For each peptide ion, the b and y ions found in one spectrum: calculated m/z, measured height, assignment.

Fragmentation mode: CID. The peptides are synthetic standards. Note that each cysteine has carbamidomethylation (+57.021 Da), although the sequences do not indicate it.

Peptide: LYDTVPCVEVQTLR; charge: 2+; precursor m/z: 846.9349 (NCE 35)
277.155(0.7) [b2]
288.203(0.2) [y2]
389.251(0.8) [y3]
392.182(5.2) [b3]
493.229(2.3) [b4]
502.763(0.1) [y8^2]
517.309(1.5) [y4]
551.290(3.9) [y9^2]
592.298(20.6) [b5]
600.824(0.4) [y10^2]
616.378(1.8) [y5]
651.348(0.1) [y11^2]
689.350(0.2) [b6]
708.861(0.6) [y12^2]
745.420(3.2) [y6]
790.393(0.1) [y13^2]
849.381(0.1) [b7]
948.450(1.0) [b8]
1004.519(1.0) [y8]
1077.492(0.5) [b9]
1101.572(100.0) [y9]
1176.561(0.6) [b10]
1200.641(2.1) [y10]
1301.688(1.0) [y11]
1304.619(0.4) [b11]
1405.667(0.2) [b12]
1416.715(0.7) [y12]
1518.751(0.2) [b13]

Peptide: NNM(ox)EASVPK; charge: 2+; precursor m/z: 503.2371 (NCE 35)
147.113(3.8) [y1]
229.093(5.6) [b2]
244.166(100.0) [y2]
251.155(3.4) [y5^2]
315.676(5.9) [y6^2]
343.234(19.6) [y3]
376.129(8.6) [b3]
389.194(12.2) [y7^2]
430.266(34.6) [y4]
446.216(27.6) [y8^2]
576.208(9.9) [b5]
630.346(30.0) [y6]
663.240(10.0) [b6]
762.309(29.2) [b7]
777.381(26.5) [y7]
859.361(9.0) [b8]
891.424(1.0) [y8]

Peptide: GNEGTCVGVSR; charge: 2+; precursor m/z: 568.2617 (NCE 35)
172.072(5.5) [b2]
175.119(3.5) [y1]
262.151(59.3) [y2]
301.114(13.2) [b3]
339.174(1.1) [y6^2]
358.136(3.0) [b4]
361.219(14.0) [y3]
389.697(1.0) [y7^2]
418.208(100.0) [y8^2]
418.241(100.0) [y4]
459.183(7.4) [b5]
482.729(30.6) [y9^2]
517.309(31.0) [y5]
539.751(2.2) [y10^2]
619.214(3.7) [b6]
677.340(50.8) [y6]
718.282(11.3) [b7]
775.304(1.7) [b8]
778.388(22.7) [y7]
835.409(61.7) [y8]
874.372(21.0) [b9]
961.404(4.0) [b10]
964.452(13.3) [y9]

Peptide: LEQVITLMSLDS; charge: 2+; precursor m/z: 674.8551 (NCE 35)
221.077(3.1) [y2]
243.134(3.3) [b2]
334.161(1.7) [y3]
371.193(3.3) [b3]
421.193(18.9) [y4]
470.261(8.9) [b4]
552.233(24.8) [y5]
583.345(59.6) [b5]
665.317(100.0) [y6]
684.393(8.9) [b6]
766.365(79.0) [y7]
797.477(21.3) [b7]
879.449(12.2) [y8]
928.517(46.0) [b8]
978.518(1.7) [y9]
1015.549(2.7) [b9]
1106.576(3.4) [y10]
1128.633(3.8) [b10]
1235.619(1.0) [y11]
1243.660(1.9) [b11]

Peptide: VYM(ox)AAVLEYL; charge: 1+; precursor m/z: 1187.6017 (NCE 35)
410.174(0.6) [b3]
424.208(0.2) [y3]
481.212(0.8) [b4]
537.292(0.3) [y4]
552.249(5.3) [b5]
636.360(0.7) [y5]
651.317(15.9) [b6]
707.397(0.4) [y6]
764.401(16.4) [b7]
778.435(0.9) [y7]
893.444(49.3) [b8]
925.470(2.6) [y8]
1056.507(100.0) [b9]
1088.533(0.1) [y9]